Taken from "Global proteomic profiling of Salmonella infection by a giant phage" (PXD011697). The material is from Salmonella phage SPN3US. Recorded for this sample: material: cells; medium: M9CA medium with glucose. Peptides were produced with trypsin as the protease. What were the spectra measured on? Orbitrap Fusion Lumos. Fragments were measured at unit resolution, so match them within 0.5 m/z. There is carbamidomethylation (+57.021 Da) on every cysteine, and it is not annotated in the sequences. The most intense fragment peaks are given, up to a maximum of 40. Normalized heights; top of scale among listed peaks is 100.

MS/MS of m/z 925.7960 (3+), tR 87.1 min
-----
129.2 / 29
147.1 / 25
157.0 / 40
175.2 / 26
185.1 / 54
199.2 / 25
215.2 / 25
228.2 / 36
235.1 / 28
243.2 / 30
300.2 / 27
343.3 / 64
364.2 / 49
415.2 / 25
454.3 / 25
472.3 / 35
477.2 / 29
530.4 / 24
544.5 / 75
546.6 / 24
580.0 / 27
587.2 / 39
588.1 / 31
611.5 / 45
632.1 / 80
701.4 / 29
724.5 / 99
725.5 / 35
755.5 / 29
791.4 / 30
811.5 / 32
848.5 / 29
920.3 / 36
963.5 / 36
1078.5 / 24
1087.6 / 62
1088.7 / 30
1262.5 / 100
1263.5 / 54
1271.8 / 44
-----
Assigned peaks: {"129.2": "y_1-H2O+", "147.1": "y_1+", "228.2": "y_2-H2O+", "343.3": "y_3+", "454.3": "y_4-H2O+", "472.3": "y_4+", "544.5": "b_9++", "587.2": "y_5+", "611.5": "b_5+", "632.1": "y_11++", "701.4": "y_6+", "724.5": "b_6+", "725.5": "b_6+ isotope", "811.5": "b_7+", "848.5": "y_7+", "963.5": "y_8+", "1078.5": "y_9+", "1087.6": "b_9+", "1088.7": "b_9+ isotope", "1262.5": "y_11+", "1263.5": "y_11+ isotope", "1271.8": "b_11+"}
Candidate: LRDLLISM(+15.99)ELALEPSDDFNDEPVK - 0.99
Modified residues: oxidation on M8
Molecular formula: C121H195N29O43S
Calculated mass: 2774.3684 Da
Matched intensity: 65%
Bonds covered: 14 of 23
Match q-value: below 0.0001
Precursor neutral mass: 2774.366 Da